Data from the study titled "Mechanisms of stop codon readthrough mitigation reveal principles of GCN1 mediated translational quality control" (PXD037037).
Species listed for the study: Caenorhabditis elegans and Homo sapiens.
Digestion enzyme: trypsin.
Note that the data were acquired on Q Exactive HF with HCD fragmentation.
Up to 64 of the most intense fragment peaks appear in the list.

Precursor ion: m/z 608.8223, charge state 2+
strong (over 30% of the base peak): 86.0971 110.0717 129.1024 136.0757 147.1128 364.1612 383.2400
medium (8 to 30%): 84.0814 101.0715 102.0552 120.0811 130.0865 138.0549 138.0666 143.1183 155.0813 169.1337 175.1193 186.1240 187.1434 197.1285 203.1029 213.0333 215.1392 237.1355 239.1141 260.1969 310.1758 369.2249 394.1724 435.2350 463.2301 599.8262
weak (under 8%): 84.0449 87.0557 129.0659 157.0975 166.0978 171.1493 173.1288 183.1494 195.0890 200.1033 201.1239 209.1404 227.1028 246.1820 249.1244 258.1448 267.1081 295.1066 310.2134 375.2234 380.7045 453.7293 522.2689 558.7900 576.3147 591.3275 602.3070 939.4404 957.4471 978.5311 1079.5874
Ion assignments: 84.0814 Imm-K-NH3; 86.0971 Imm-L/I; 87.0557 Imm-N; 110.0717 Imm-H; 129.1024 y1-H2O; 130.0865 y1-NH3; 136.0757 Imm-Y; 147.1128 y1; 239.1141 b2; 260.1969 y2; 375.2234 y3; 939.4404 b8-H2O; 957.4471 b8; 978.5311 y8
Likeliest peptide: HTIVNNYDLK
Confidence: 0.99
Next best: none
Modified residues: none
Monoisotopic mass: 1215.6248 Da
Backbone bonds with an ion: 4 of 9
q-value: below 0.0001
Precursor neutral mass: 1215.630 Da
Residues whose order the peaks leave open: H1-T2, I3-Y7